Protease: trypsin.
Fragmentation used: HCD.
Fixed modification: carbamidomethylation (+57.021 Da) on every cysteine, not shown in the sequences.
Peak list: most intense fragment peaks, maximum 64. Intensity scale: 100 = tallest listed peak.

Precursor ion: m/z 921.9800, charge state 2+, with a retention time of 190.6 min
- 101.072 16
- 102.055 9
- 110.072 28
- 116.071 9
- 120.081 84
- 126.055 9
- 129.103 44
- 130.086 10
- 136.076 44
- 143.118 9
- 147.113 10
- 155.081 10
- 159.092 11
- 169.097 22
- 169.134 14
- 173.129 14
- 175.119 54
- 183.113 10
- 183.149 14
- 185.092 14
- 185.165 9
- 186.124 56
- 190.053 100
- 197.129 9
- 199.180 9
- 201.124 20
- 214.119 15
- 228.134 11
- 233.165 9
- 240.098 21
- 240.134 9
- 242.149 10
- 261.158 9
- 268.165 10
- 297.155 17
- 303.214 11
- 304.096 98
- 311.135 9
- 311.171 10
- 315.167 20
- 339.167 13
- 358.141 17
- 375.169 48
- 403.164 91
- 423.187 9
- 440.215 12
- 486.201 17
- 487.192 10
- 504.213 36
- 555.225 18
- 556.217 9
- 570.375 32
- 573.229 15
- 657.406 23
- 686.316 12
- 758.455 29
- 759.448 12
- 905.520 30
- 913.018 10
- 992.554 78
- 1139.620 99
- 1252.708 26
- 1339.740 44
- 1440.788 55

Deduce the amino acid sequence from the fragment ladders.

The neutral mass of the precursor (m/z 921.9800, 2+) is 1841.945 Da.

y series | from C-terminus | start H2O + H+ (19.018):
y1 175.119: +156.101 = R
y2 303.214: +128.095 = K
y 570.375: +267.161 = an unread stretch
y 657.406: +87.031 = S
y 758.455: +101.049 = T
y 905.520: +147.065 = F
y 992.554: +87.034 = S
y 1139.620: +147.066 = F
y 1252.708: +113.088 = L/I
y 1339.740: +87.032 = S
y 1440.788: +101.048 = T
Subtract the last y ion from the whole peptide (MH+): 402.16 = an unread stretch

b ladder, read from the N-terminal end, beginning with a proton (1.007):
b1 190.053: +189.046 = M(+15.99) with the terminal +42.01
b2 304.096: +114.043 = N
b3 403.164: +99.068 = V
b4 504.213: +101.049 = T

Partial sequence: [Acetyl]-M[Oxidation]NVTSLFSFTS[gap 267.161]KR. L = Leu or Ile.

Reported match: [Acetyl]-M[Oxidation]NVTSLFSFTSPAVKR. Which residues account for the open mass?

267.161 = PAV (calculated 267.158)
The peptide's calculated mass is 1841.935 Da.

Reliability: 99%
Fragment matches: 120.081 (F immonium), 169.097 (PA internal), 173.129 (VT-CO internal), 175.119 (y1), 183.113 (VT-H2O internal), 185.092 (SP internal), 186.124 (NV-CO internal), 190.053 (b1), 201.124 (VT internal), 214.119 (NV internal), 233.165 (LF-CO internal), 240.098 (b2-CH4SO), 261.158 (LF internal), 268.165 (PAV internal), 297.155 (NVT-H2O internal), 303.214 (y2), 304.096 (b2), 315.167 (NVT internal), 339.167 (b3-CH4SO), 375.169 (a3), 403.164 (b3), 423.187 (SFTS internal), 440.215 (b4-CH4SO), 486.201 (b4-H2O), 504.213 (b4), 570.375 (y5), 573.229 (b5-H2O), 657.406 (y6), 686.316 (b6-H2O), 758.455 (y7), 905.520 (y8), 992.554 (y9), 1139.620 (y10), 1252.708 (y11), 1339.740 (y12), 1440.788 (y13)